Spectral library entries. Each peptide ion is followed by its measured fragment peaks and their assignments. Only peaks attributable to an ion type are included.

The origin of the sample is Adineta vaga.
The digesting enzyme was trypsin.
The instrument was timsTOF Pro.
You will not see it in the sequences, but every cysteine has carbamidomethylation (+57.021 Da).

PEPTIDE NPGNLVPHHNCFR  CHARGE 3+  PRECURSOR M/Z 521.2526
252.096 <9> b3-NH3
367.163 <31> y5^2
383.164 <10> b4
435.696 <12> y6^2
436.196 <12> y6^2 M+1
482.214 <14> y3
484.220 <24> y7^2
533.764 <10> y8^2
581.787 <11> y9-NH3^2
596.264 <67> y4
675.825 <24> y11^2
733.317 <100> y5
870.380 <45> y6
967.433 <72> y7
Reliability: confident, 99%

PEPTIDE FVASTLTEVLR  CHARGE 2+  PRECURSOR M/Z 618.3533
219.150 <11> a2
247.144 <6> b2
318.182 <4> b3
486.777 <3> y9-NH3^2
516.318 <5> y4
600.335 <5> y5-NH3
730.447 <24> y6
831.489 <32> y7
918.528 <36> y8
971.552 <5> y9-H2O
989.562 <100> y9
1088.634 <8> y10
Reliability: confident, 99%

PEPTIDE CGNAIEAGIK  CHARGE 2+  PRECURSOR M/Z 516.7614
218.060 <8> b2
258.111 <7> int. EAG
315.078 <11> b3-NH3
317.219 <15> y3
332.103 <30> b3
375.147 <8> a4
386.114 <14> b4-NH3
388.256 <39> y4
403.140 <28> b4
499.289 <27> y5-H2O
507.756 <11> prec-H2O^2
508.251 <42> prec-NH3^2
628.238 <16> b6-NH3
630.383 <100> y6
645.261 <7> b6
701.419 <98> y7
755.312 <6> b8-H2O
756.302 <17> b8-NH3
773.319 <6> b8
798.432 <15> y8-NH3
815.461 <83> y8
855.454 <14> y9-NH3
872.485 <88> y9
Reliability: confident, 99%